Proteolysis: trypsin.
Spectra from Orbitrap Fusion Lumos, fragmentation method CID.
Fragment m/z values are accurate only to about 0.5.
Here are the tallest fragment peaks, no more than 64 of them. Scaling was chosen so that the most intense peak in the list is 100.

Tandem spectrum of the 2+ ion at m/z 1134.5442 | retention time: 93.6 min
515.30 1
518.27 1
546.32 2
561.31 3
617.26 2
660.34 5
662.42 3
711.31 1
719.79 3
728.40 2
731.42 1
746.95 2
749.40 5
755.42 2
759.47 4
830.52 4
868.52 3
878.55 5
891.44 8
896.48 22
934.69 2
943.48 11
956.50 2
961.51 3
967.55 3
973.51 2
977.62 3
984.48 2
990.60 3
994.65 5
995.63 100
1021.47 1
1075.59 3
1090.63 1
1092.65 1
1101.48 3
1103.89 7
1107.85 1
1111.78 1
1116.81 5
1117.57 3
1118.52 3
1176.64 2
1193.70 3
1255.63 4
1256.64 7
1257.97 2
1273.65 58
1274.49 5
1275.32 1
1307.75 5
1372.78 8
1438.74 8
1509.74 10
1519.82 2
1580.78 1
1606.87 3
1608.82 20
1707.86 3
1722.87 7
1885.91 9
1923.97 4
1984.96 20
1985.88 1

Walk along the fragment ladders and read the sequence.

Taking the precursor at m/z 1134.5442 with its charge of 2+, we get a neutral mass of 2267.074 Da.

y fragments, read from the C-terminus, starting with one water and one proton (19.018):
y ion 546.32: +527.30 = a gap of unknown composition
y ion 660.34: +114.02 = N
y ion 759.47: +99.13 = V
y ion 830.52: +71.05 = A
y ion 961.51: +130.99 = M
y ion 1075.59: +114.08 = N
y ion 1273.65: +198.06 = perhaps P + T, or V + V (order unknown)
y ion 1372.78: +99.13 = V
y ion 1519.82: +147.04 = F
y ion 1606.87: +87.05 = S
y ion 1707.86: +100.99 = T
y ion 1923.97: +216.11 = perhaps D + T, or E + S (order unknown)
Subtract the last y ion from the whole peptide (MH+): 344.11 = D with the terminal +229.16

b series from the N-terminal end, starting value H+ (1.007):
b ion 561.31: +560.30 = a gap of unknown composition
b ion 662.42: +101.11 = T
b ion 749.40: +86.98 = S
b ion 896.48: +147.08 = F
b ion 995.63: +99.15 = V
b ion 1193.70: +198.07 = perhaps P + T, or V + V (order unknown)
b ion 1307.75: +114.05 = N
b ion 1438.74: +130.99 = M
b ion 1509.74: +71.00 = A
b ion 1608.82: +99.08 = V
b ion 1722.87: +114.05 = N
b ion 1885.91: +163.04 = Y
b ion 1984.96: +99.05 = V
Last b ion to MH+ minus water: 265.11 = perhaps H + Q (order unknown)

What the steps support is [+229.1629]-D<216.11>TSFV<198.07>NMAVNYV<265.11>; they leave the rest open.

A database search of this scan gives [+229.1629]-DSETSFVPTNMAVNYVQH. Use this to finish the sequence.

Gap 216.11 -> SE (216.075)
Gap 198.07 -> PT (198.100)
Gap 265.11 -> QH (265.117)
Peptide mass: 2267.073 Da (calculated).

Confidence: 99%
Explained peaks: y4 (546.32), y5 (660.34), y6 (759.47), y7 (830.52), y8 (961.51), y9 (1075.59), y11 (1273.65), y12 (1372.78), y13 (1519.82), y14 (1606.87), y15 (1707.86), y17 (1923.97), b3 (561.31), b4 (662.42), b5 (749.40), b6 (896.48), b7 (995.63), b9 (1193.70), b10 (1307.75), b11 (1438.74), b12 (1509.74), b13 (1608.82), b14 (1722.87), b15 (1885.91), b16 (1984.96), y8-H2O (943.48), y11-H2O (1255.63), y11-NH3 (1256.64), b5-H2O (731.42), b6-H2O (878.55), b7-H2O (977.62), a6 (868.52), a7 (967.55), y11 isotope (1274.49), b16 isotope (1985.88)